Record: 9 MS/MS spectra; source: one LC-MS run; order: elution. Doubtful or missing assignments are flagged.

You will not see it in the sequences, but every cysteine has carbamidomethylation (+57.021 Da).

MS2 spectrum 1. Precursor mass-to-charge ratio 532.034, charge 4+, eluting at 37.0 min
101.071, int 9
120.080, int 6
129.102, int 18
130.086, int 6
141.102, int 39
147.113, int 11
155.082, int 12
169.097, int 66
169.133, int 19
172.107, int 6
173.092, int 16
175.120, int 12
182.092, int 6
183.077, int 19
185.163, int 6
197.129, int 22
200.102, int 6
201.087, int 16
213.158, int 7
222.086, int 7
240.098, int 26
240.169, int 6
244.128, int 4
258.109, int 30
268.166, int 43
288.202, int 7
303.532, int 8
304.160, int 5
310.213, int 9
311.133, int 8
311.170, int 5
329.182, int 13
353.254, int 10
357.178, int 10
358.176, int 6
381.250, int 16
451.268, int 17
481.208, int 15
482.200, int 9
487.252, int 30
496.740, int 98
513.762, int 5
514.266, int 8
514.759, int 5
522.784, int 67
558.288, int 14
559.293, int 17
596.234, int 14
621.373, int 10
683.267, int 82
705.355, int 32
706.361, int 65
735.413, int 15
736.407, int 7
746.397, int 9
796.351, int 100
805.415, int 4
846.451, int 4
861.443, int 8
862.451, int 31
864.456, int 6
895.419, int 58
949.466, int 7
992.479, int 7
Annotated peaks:
y4-NH3+ 487.252
b2-H2O+ 197.129
y1-H2O+ 129.102
y1+ 147.113
y6+ 746.397
imm(Q) 101.071
y3-H2O+ 358.176
y1-NH3+ 130.086
y2-H2O+ 244.128
Best match: LTKWDHEQQLVLEKNDK with an M+1 precursor (0.50)

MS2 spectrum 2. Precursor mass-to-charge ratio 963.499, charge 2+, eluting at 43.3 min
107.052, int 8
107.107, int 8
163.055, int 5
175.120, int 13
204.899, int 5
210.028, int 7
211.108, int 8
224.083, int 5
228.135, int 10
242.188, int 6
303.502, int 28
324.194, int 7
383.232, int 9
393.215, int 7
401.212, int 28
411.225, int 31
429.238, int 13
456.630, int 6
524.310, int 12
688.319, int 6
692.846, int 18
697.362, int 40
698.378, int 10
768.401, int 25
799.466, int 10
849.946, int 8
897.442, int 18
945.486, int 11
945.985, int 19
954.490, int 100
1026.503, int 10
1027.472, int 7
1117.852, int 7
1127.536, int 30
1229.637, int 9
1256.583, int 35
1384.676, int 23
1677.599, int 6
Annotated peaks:
precursor-H2O++ 954.490
y6+ 697.362
y11+ 1256.583
b4-H2O+ 411.225
y10+ 1127.536
y3+ 401.212
y7+ 768.401
y12+ 1384.676
y12++ 692.846
y8+ 897.442
y1+ 175.120
b4+ 429.238
b5-H2O+ 524.310
y9+ 1026.503
b7+ 799.466
b11+ 1229.637
b2-H2O+ 211.108
b3-H2O+ 324.194
internal IK 242.188
Best match: [Acetyl]-VSLSIKETEEAPAQPER (0.90)

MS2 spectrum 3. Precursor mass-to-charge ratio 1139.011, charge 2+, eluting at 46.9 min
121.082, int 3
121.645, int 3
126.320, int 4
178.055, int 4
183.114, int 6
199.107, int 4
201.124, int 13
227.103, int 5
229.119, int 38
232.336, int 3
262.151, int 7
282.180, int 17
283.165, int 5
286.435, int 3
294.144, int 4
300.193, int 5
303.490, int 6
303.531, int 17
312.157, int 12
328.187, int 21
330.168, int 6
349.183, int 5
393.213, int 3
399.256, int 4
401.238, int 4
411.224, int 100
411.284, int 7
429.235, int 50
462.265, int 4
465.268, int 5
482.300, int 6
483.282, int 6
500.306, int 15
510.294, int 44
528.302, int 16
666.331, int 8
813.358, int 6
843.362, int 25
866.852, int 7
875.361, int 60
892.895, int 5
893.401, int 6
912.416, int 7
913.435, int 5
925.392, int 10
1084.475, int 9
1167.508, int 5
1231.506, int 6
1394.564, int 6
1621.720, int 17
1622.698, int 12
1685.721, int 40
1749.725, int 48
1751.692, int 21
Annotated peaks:
b4-H2O+ 411.224
y15++ 875.361
b4+ 429.235
y15+ 1749.725
b5-H2O+ 510.294
y15-CH4SO+ 1685.721
b2+ 229.119
y15-CH4SO++ 843.362
b3+ 328.187
b5+ 528.302
a5+ 500.306
a2+ 201.124
internal EVT-H2O 312.157
y10+ 1084.475
y2+ 262.151
y15-NH3++ 866.852
y8+ 912.416
y11+ 1231.506
y7+ 813.358
internal EVT 330.168
y12+ 1394.564
a3+ 300.193
internal PE 227.103
y3+ 349.183
y11-CH4SO+ 1167.508
y4+ 462.265
internal PE-CO 199.107
a4+ 401.238
Best match: VEVTVPEEYM[Oxidation]GDVM[Dioxidation]GMLSSR (0.60) or VEVTVPEEYM[Oxidation]GDVMGM[Dioxidation]LSSR (0.30)
The doubt is over which residue is modified.

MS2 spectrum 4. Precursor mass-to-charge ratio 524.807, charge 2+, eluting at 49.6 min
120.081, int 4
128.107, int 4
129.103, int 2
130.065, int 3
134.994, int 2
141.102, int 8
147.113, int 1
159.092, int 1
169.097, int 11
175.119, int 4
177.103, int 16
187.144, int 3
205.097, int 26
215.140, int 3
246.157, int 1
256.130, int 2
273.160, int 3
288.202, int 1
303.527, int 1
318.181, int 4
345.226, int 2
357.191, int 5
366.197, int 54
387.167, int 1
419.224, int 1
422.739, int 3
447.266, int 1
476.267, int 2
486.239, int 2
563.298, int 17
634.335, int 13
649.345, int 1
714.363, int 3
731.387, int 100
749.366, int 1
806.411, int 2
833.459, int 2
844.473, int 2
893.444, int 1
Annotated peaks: no ion series assigned
Best match: unknown

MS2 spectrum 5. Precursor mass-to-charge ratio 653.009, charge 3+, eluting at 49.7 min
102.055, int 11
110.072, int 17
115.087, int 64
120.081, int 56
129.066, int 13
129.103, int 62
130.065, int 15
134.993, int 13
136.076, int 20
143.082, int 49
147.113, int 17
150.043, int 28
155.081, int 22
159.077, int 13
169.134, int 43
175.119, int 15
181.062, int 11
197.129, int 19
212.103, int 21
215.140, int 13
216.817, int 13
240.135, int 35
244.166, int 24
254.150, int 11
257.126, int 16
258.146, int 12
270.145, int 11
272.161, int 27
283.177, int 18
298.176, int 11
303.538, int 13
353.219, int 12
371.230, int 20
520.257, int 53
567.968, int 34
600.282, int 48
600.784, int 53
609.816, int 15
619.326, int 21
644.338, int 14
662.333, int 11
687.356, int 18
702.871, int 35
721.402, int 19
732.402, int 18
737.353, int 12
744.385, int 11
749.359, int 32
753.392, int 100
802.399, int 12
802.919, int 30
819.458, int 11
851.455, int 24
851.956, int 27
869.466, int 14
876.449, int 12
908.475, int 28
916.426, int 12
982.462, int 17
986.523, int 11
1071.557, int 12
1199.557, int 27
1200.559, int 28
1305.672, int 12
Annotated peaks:
imm(F) 120.081
y10++ iso1 600.784
y10++ 600.282
b2-H2O+ 240.135
y10+ iso1 1200.559
y10+ 1199.557
b3+ 371.230
imm(H) 110.072
y1+ 175.119
b2+ 258.146
b3-H2O+ 353.219
y8+ 916.426
b12-H2O++ 662.333
a1+ 102.055
Best match: EKLISSVPWDDAGHFVR with an M+1 precursor (0.55)

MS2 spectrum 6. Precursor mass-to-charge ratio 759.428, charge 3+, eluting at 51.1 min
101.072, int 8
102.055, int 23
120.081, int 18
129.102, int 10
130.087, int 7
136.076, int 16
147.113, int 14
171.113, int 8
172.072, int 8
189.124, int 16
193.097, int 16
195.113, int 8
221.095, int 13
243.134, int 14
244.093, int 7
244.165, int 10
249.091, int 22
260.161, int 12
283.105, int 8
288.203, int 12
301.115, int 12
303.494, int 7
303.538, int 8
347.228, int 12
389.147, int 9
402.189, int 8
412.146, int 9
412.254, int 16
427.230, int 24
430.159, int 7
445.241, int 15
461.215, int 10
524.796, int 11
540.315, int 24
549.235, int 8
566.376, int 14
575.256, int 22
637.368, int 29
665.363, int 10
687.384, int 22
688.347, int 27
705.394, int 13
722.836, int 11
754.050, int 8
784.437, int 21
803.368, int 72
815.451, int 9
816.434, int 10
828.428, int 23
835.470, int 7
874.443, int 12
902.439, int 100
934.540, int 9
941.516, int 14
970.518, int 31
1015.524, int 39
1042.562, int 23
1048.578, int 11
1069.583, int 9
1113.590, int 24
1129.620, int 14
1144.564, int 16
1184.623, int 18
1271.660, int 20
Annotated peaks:
y1+ 147.113
y10+ 1129.620
b5+ 566.376
y3+ 347.228
b10++ 524.796
b10+ 1048.578
y1-H2O+ 129.102
b9+ 934.540
imm(Q) 101.072
y1-NH3+ 130.087
b8+ 835.470
Best match: KPIQVPN[Deamidated]GVNVNLDNNVITVK (0.80)

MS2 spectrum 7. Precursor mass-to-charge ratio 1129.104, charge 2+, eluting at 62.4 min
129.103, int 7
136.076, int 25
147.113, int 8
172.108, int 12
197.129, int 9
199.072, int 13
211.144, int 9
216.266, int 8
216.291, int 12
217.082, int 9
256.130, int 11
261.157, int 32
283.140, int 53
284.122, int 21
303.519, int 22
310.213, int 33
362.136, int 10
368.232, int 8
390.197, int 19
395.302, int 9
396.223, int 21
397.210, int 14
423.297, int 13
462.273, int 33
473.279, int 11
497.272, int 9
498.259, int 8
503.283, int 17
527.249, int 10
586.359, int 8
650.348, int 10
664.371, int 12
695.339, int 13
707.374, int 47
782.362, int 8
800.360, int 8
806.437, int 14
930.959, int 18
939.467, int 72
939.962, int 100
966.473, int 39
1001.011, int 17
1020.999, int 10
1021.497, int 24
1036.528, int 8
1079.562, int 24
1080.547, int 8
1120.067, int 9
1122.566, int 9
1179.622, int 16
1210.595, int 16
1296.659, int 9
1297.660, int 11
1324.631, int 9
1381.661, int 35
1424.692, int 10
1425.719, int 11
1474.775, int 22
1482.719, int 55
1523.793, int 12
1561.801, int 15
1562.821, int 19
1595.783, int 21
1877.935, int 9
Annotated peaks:
b3+ 310.213
y4+ 462.273
imm(Y) 136.076
b4+ 423.297
y6+ 664.371
y13+ 1425.719
y12+ 1297.660
a4+ 395.302
b2+ 211.144
b5+ 586.359
y1+ 147.113
y1-H2O+ 129.103
Best match: LPVIYFVQNN[Deamidated]GYAITTPFAK (0.30) or LPVIYFVQNNGYAITTPFAK with an M+1 precursor (0.25) or LPVIYFVQ[Deamidated]NNGYAITTPFAK (0.25) or LPVIYFVQN[Deamidated]NGYAITTPFAK (0.05)

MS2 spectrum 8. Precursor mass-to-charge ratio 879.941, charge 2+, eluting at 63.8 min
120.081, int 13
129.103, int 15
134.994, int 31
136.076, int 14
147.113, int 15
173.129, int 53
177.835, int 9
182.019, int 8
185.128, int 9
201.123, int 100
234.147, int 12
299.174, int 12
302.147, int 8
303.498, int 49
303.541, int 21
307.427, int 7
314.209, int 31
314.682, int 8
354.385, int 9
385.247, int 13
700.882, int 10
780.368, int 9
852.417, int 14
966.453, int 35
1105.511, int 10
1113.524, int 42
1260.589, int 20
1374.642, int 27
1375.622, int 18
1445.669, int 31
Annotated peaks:
b2+ 201.123
a2+ 173.129
y9+ 1113.524
y8+ 966.453
b3+ 314.209
y12+ 1445.669
y11+ 1374.642
y10+ 1260.589
y1+ 147.113
y1-H2O+ 129.103
y7+ 852.417
imm(F) 120.081
b4+ 385.247
internal IAN 299.174
y2+ 234.147
internal IA 185.128
Best match: TVIANFFNAW[Dioxidation]SELSK (0.80)

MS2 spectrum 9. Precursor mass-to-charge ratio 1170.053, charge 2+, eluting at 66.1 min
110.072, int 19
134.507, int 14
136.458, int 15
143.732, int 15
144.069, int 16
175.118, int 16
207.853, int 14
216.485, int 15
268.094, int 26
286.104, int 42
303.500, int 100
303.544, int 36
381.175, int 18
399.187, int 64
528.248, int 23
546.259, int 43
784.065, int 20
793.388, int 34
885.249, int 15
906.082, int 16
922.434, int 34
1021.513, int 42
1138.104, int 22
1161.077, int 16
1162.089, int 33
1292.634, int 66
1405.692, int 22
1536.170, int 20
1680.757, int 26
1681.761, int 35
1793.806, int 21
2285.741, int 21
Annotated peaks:
y12+ 1292.634
b3+ 399.187
b4+ 546.259
b2+ 286.104
y9+ 1021.513
y15+ iso1 1681.761
y7+ 793.388
y8+ 922.434
y15+ 1680.757
b2-H2O+ 268.094
b4-H2O+ 528.248
y13+ 1405.692
b3-H2O+ 381.175
y1+ 175.118
Best match: [Acetyl]-ENIFLCDIGDVVEFQNGTAR (0.75)

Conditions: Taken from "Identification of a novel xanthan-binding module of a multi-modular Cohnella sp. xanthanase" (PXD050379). The sample was prepared from Cohnella sp. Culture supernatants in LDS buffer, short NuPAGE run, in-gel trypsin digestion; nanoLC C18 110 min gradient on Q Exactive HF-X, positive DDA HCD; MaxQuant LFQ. Recorded for this sample: strain: 56 VKM B-36720; genome: JAZDQE000000000; material: culture supernatant (secretome); extract: in-gel tryptic digest. The protease used was trypsin. Fragmented by HCD.